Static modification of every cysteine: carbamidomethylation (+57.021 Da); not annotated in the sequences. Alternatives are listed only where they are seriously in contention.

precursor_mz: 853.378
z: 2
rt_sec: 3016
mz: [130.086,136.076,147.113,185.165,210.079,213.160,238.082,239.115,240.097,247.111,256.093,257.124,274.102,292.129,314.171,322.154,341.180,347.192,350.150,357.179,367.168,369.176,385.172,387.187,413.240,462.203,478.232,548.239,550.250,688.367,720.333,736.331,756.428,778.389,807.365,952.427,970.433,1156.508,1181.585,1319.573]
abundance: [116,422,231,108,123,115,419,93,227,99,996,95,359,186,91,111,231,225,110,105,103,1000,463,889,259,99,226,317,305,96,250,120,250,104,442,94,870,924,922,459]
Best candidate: (+42.01)-GSSLYWYSNQMAEK [0.99]
Modified residues: acetylation on the N-terminus
Calculated monoisotopic mass: 1704.7454 Da
Intensity explained: 64%
Backbone bonds with an ion: 9 of 13
Observed mass: 1704.741 Da
Residues the ladder does not order: G1-S3, N9-Q10, A12-E13
Ion assignments:
- 130.086: y1-NH3
- 136.076: imm. Y
- 147.113: y1
- 256.093: b3-H2O
- 274.102: b3
- 322.154: int(YW-CO)
- 347.192: y3
- 350.150: int(YW)
- 369.176: b4-H2O
- 387.187: b4
- 478.232: y4
- 550.250: b5
- 720.333: y6
- 736.331: b6
- 807.365: y7
- 970.433: y8
- 1156.508: y9
- 1319.573: y10

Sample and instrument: The sample derives from Homo sapiens. The proteins had been digested by trypsin. Fragmented by HCD.